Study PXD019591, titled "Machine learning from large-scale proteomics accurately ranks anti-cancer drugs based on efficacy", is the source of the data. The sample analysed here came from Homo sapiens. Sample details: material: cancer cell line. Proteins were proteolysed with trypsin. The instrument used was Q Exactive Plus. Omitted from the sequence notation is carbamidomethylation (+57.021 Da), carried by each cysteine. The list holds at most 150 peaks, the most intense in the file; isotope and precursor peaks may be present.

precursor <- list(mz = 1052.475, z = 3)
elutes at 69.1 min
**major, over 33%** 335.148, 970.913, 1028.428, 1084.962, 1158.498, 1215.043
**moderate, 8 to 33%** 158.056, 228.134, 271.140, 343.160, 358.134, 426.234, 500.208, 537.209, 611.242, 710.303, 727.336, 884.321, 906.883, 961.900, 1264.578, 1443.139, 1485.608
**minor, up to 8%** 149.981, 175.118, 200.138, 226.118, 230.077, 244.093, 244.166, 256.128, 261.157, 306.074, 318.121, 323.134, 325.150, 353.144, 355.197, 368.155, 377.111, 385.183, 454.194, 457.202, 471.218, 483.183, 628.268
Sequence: [Carbamyl]-NLNDQVLFIDQGNRPLFEDMTDSDCR (confidence 80%)
What each peak is: 158.06: b1 | 175.12: y1 | 200.14: int(LN-CO) | 228.13: int(LN) | 230.08: int(ND) | 244.09: int(DQ) | 261.16: int(LF) | 271.14: b2 | 318.12: y2-NH3 | 335.15: y2 | 343.16: int(LND) | 358.13: int(NDQ) | 368.16: b3-NH3 | 385.18: b3 | 457.20: int(NDQV) | 471.22: int(LNDQ) | 483.18: b4-NH3 | 500.21: b4 | 537.21: y4 | 611.24: b5-NH3 | 628.27: b5 | 710.30: b6-NH3 | 727.34: b6 | 884.32: y7 | 906.88: y15^2 | 961.90: y16-H2O^2 | 970.91: y16^2 | 1028.43: y17^2 | 1084.96: y18^2 | 1158.50: y19^2 | 1215.04: y20^2 | 1264.58: y21^2 | 1443.14: y24^2 | 1485.61: y12